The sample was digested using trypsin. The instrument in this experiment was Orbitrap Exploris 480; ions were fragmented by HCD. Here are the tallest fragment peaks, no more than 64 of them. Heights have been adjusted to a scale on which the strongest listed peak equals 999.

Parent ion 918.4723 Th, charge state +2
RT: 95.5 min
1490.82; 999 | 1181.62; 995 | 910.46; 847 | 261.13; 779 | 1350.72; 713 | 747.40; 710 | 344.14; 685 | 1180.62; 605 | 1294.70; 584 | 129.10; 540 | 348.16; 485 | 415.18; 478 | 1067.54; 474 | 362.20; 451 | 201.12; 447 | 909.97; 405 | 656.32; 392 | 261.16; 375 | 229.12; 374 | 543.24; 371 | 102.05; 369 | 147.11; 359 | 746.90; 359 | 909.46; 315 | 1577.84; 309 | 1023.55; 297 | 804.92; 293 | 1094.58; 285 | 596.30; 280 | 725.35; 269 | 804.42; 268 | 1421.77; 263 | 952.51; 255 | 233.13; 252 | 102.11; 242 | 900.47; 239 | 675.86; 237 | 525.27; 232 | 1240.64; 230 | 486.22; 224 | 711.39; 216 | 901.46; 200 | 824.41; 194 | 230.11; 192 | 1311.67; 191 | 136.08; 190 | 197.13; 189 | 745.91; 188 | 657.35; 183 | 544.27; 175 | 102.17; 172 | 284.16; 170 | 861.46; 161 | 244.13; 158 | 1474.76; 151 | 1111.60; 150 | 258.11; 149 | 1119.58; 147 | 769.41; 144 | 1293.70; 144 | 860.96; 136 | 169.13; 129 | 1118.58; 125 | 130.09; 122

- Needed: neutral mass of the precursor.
  Evaluating 2 × (m/z − 1.00728) gives 1834.930 Da.

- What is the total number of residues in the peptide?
  Length: 17 residues.

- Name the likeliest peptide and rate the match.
  DLDAAGLLDKVEAYTNK
Probability: 99%
Competing matches: nothing close

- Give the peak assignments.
  147.11 -> y1; 261.16 -> y2; 362.20 -> y3; 525.27 -> y4; 596.30 -> y5; 725.35 -> y6; 824.41 -> y7; 952.51 -> y8; 1067.54 -> y9; 1180.62 -> y10; 1293.70 -> y11; 1350.72 -> y12; 675.86 -> y12++; 1421.77 -> y13; 711.39 -> y13++; 746.90 -> y14++; 804.42 -> y15++; 860.96 -> y16++; 229.12 -> b2; 344.14 -> b3; 415.18 -> b4; 486.22 -> b5; 543.24 -> b6; 656.32 -> b7; 769.41 -> b8; 1111.60 -> b11; 1240.64 -> b12; 1311.67 -> b13; 129.10 -> y1-H2O; 130.09 -> y1-NH3; 244.13 -> y2-NH3; 201.12 -> a2; 909.46 -> p-H2O++; 909.97 -> p-NH3++; 258.11 -> internal DAA; 102.05 -> imm(E); 136.08 -> imm(Y); 804.92 -> y15++ M+1; 861.46 -> y16++ M+1; 910.46 -> p-NH3++ M+1

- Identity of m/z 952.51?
  At m/z 952.51 the ion is y8, which denotes the last 8 residues (KVEAYTNK), charge 1+.

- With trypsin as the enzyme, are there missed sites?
  The enzyme failed to cut after K10, giving a count of 1.

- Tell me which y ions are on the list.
  y1, y2, y3, y4, y5, y6, y7, y8, y9, y10, y11, y12, y13, y14, y15 and y16.

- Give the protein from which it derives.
  Valine--tRNA ligase (valS, A0A412YI93, Bacteroides intestinalis), residues 325 to 341.